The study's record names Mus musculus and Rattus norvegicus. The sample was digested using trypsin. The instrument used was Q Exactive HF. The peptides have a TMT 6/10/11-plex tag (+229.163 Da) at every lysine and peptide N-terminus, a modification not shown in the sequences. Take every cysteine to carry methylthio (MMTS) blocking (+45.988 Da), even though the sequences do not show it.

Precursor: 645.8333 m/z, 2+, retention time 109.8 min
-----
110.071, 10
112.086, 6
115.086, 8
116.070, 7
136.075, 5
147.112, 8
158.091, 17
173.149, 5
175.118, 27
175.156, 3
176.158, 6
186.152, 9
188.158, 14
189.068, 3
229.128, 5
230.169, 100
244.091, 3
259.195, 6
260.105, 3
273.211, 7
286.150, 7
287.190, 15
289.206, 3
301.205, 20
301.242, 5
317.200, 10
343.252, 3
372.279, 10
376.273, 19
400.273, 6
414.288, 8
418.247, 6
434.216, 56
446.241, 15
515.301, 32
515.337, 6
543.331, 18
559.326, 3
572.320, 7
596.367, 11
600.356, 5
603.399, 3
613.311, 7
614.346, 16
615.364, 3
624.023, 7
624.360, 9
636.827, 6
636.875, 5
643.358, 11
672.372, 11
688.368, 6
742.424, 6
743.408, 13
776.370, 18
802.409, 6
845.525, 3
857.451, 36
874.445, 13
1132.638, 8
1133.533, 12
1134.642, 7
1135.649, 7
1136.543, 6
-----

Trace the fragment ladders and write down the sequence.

Converting the precursor at m/z 645.8333 (2+) to neutral mass gives 1289.652 Da.

y-ion series, C-terminus onward, starting at 19.018 (water plus a proton):
y1 175.118: +156.100 = R
y(n) 434.216: +259.098 = a gap, perhaps M + Q
y(n) 776.370: +342.154 = a gap of unknown composition
Between the last y ion and the whole peptide (MH+): 514.29 = a gap, perhaps E + R, after taking off the terminal +229.16

b series from the N-terminal end, starting value H+ (1.007):
b1 287.190: +286.183 = G with the terminal +229.16
b2 400.273: +113.083 = L/I
b3 515.301: +115.028 = D
b4 572.320: +57.019 = G
b5 643.358: +71.038 = A
b6 742.424: +99.066 = V
b7 857.451: +115.027 = D

The steps fix GLDGAVD{259.098}R, where a mass stands for residues that they leave open. Mass does not tell L from I, so L stands for either.

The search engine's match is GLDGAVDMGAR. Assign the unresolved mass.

MGA weighs 259.099, for the gap of 259.098.
Peptide mass: 1289.660 Da (calculated).

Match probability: 99%
Peak identities: immonium R-NH3 (112.09), y1-NH3 (158.09), y1 (175.12), y2-NH3 (229.13), tag ion (230.17), internal-DGA (244.09), a1 (259.20), internal-MGA (260.11), y3-NH3 (286.15), b1 (287.19), a2 (372.28), b2 (400.27), y4 (434.22), b3 (515.30), b4 (572.32), a5 (615.36), prec-H2O++ (636.83), b5 (643.36), b6 (742.42), y8 (776.37), b7 (857.45)